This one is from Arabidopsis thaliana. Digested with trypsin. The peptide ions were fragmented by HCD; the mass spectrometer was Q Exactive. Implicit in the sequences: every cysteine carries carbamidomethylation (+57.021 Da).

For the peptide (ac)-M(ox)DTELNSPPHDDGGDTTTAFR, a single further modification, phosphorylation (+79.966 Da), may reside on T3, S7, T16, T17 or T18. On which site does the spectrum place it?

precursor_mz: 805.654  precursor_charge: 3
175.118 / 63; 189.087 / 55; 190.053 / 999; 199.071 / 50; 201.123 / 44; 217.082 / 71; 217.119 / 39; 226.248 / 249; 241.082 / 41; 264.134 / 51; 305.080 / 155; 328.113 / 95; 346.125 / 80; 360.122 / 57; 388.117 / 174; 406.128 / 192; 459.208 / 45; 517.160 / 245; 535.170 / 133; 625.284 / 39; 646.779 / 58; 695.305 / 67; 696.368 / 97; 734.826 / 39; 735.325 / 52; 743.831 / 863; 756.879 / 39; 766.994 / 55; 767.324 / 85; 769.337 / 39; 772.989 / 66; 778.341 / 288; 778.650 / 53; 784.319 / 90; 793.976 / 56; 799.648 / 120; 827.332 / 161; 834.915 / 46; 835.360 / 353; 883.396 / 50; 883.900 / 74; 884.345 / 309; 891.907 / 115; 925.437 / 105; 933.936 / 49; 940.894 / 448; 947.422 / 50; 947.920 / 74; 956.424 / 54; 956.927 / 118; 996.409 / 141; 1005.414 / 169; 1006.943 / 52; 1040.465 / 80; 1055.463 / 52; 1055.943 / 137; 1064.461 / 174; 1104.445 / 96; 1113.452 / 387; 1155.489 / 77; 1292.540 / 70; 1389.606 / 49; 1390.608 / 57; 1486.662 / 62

The site turns out to be S7: (ac)-M(ox)DTELNS(ph)PPHDDGGDTTTAFR. Putting the modification on S7 matches b3 at 406.128, y16^2+ at 884.345 and y17^2+ at 940.894; putting it on T3 does not. A modification at S7 accounts for y6 at 696.368, y14^2+ at 743.831 and y9 at 925.437, whereas one at T16 does not. S7 accounts for y6 at 696.368, y14^2+ at 743.831 and y9 at 925.437, which T17 cannot do.

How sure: very high
Assignments: y1 175.118, DT-28 internal 189.087, b1 190.053, DT-18 internal 199.071, DT internal 217.082, b2-64 241.082, b2 305.080, DTE-18 internal 328.113, DTE internal 346.125, b3-18 388.117, b3 406.128, DTEL internal 459.208, b4-18 517.160, b4 535.170, y12^2+ 646.779, y13^2+ 695.305, y6 696.368, y14-18^2+ 734.826, y14-17^2+ 735.325, y14^2+ 743.831, precursor-98^3+ 772.989, y15-98^2+ 778.341, precursor-64^3+ 784.319, precursor-18^3+ 799.648, y15^2+ 827.332, y16-98^2+ 835.360, y16^2+ 884.345, y17-98^2+ 891.907, y9 925.437, y17^2+ 940.894, y18-98^2+ 956.424, y18-98^2+ isotope 956.927, y18-18^2+ 996.409, y18^2+ 1005.414, y19-98^2+ 1006.943, y10 1040.465, y19^2+ 1055.943, y20-98^2+ 1064.461, y20-18^2+ 1104.445, y20^2+ 1113.452, y11 1155.489, y12 1292.540, y13 1389.606, y13 isotope 1390.608, y14 1486.662